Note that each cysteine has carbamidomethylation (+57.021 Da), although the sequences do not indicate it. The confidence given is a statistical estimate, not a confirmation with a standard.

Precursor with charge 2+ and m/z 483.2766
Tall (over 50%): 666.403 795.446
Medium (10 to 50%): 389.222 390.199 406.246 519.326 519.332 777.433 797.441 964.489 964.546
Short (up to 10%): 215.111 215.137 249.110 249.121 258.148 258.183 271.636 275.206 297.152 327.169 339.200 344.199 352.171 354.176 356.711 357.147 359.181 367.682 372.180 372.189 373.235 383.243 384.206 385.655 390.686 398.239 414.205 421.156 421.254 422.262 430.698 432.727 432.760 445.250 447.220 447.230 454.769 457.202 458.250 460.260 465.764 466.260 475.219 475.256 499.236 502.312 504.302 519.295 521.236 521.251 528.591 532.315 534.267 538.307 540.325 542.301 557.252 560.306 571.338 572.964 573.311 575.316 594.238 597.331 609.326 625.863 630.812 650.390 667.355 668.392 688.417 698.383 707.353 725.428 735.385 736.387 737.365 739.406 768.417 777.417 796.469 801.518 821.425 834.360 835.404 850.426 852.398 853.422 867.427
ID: GIEFLMKK
ID confidence: 99%
Other possibilities: none found
Mods: none
Theoretical neutral mass: 964.5416 Da
Backbone bonds with an ion: 6 of 7
From protein: Dihydrolipoyl dehydrogenase (lpdA, A0A3M7TG06)
Organism: Chryseobacterium nematophagum
Order not shown by the fragments: none
Labelled peaks:
795.446,y6
666.403,y5
777.433,y6-H2O
389.222,y3-NH3
390.199,internal IEF
519.332,y4
406.246,y3
447.220,b4
275.206,y2
560.306,b5
258.183,y2-NH3
372.189,internal IEF-H2O
532.315,a5
542.301,b5-H2O
502.312,y4-NH3
454.769,y7²⁺

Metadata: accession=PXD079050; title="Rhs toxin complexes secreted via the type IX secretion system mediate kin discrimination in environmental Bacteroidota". Species: Chryseobacterium nematophagum. Sample details: material: culture supernatant (secreted proteins); time: overnight culture; extract: TCA precipitation. For digestion, trypsin was used. Spectra from timsTOF HT.